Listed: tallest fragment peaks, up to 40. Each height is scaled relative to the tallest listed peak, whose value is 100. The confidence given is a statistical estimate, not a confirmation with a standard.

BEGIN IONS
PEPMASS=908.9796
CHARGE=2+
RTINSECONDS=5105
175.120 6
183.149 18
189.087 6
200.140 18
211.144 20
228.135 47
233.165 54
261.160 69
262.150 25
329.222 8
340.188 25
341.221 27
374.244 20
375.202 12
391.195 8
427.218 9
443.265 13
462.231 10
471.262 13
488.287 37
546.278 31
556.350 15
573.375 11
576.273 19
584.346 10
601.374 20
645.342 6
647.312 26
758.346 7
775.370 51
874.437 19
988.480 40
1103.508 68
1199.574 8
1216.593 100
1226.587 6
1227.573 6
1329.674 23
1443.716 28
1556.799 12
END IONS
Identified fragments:
ion	m/z
y1	175.12
int. LN-28	200.14
int. LN	228.14
a2	233.17
b2	261.16
y2	262.15
int. LLN	341.22
b3	374.24
y3	391.20
y4	462.23
b4-17	471.26
b4	488.29
a5	573.38
y5	576.27
b5-17	584.35
b5	601.37
y6	647.31
y7-17	758.35
y7	775.37
y8	874.44
y9	988.48
y10	1103.51
y11-17	1199.57
y11	1216.59
y12	1329.67
y13	1443.72
y14	1556.80
Sequences that fit: {"FLLNILDNVQANAESR": "99%"}
Mods: none
Elemental formula: C79H129N23O26
Calculated monoisotopic mass: 1815.9479 Da
Cleavages seen: 14 of 15
Organism: Plasmodium falciparum
Neutral mass: 1815.945 Da

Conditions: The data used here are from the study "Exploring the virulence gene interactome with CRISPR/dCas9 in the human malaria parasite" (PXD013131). The sample was sourced from Plasmodium falciparum 3D7. Sample details: strain: 3D7. The proteins were cleaved with trypsin. Precursors were fragmented using HCD; instrument: Q Exactive HF-X.